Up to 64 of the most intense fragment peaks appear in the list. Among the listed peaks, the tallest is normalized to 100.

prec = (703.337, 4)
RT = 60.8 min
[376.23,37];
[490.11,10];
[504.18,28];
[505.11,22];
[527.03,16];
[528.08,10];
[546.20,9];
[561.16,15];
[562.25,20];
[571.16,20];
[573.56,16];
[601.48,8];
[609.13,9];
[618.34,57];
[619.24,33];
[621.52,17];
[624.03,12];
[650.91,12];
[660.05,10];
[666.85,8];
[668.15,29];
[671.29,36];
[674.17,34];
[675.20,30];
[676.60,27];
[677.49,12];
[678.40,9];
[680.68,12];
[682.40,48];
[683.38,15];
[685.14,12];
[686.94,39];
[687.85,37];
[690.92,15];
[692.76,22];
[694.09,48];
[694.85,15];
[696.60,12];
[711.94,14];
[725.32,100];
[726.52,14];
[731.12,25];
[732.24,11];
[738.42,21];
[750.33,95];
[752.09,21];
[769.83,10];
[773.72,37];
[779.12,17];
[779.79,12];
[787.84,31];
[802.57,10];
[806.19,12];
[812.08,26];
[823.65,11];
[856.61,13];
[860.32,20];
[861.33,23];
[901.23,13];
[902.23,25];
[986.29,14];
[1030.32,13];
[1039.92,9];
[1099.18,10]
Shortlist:
#1 [TMT6plex]-SC[Carbamidomethyl]C[Carbamidomethyl]DYALHVDITHW[Dioxidation]NDSVK[TMT6plex] (confidence 80%)
Annotated peaks: y1 = 376.23; y3 = 562.25; y10^2 = 738.42; y11^2 = 787.84; y12^2 = 856.61; y15^2 = 1030.32; b6 = 986.29; b14^3 = 674.17; b16^3 = 750.33

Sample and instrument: Species of origin: Mus musculus. The protease used was trypsin. The fragments were produced by CID. Low-resolution MS/MS; allow 0.5 m/z on fragment masses.